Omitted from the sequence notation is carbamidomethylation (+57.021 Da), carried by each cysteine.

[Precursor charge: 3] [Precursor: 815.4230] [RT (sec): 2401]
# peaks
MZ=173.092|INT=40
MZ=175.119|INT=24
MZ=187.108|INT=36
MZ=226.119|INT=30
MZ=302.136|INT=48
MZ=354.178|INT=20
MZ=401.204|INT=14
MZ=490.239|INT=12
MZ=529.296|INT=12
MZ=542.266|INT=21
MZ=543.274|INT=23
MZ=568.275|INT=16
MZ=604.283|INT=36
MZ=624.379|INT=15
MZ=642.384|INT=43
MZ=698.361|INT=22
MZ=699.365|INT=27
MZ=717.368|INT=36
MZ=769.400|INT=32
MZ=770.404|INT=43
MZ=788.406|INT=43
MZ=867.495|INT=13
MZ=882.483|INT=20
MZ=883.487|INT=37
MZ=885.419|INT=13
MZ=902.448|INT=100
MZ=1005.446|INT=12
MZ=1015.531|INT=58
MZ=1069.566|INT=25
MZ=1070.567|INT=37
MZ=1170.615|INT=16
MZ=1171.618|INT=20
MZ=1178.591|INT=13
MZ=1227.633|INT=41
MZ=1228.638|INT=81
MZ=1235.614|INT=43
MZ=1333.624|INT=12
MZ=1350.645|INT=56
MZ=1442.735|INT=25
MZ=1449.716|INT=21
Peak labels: [(175.119, "y1 +R"), (490.239, "y3 +WE"), (604.283, "y4 +N"), (717.368, "y5 +L"), (788.406, "y6 +A"), (902.448, "y7 +N"), (1015.531, "y8 +L"), (1178.591, "y9 +Y"), (1235.614, "y10 +G"), (1350.645, "y11 +D"), (1449.716, "y12 +V"), (173.092, "b2 +TA"), (401.204, "b4 +LD"), (529.296, "b5 +K"), (642.384, "b6 +L"), (867.495, "b8 +PQ"), (699.365, "y5-H2O"), (885.419, "y7-NH3"), (1333.624, "y11-NH3"), (624.379, "b6-H2O"), (226.119, "PQ internal"), (354.178, "PQQ internal"), (568.275, "PQQVD internal")]
Candidate: TALDKLPQQVDGYLNALNWER
Estimated confidence: very strong
Calculated monoisotopic mass: 2443.2496 Da | Share of listed intensity explained: 56% | Backbone bonds with an ion: 16 of 20 | Order not shown by the fragments: T1-A2, L3-D4, P7-Q8, W19-E20

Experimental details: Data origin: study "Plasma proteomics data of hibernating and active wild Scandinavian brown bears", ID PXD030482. Sample source (organism): Ursus arctos arctos. Plasma proteomics of wild subadult Scandinavian brown bears sampled during hibernation (winter) and in the active state (summer). Paired winter and summer samples from the same bears allow identification of proteins linked to hibernation physiology. Recorded for this sample: material: blood plasma (EDTA); extract: 50K MWCO filter permeate. For digestion, trypsin was used. Spectra from Q Exactive HF, fragmentation method HCD.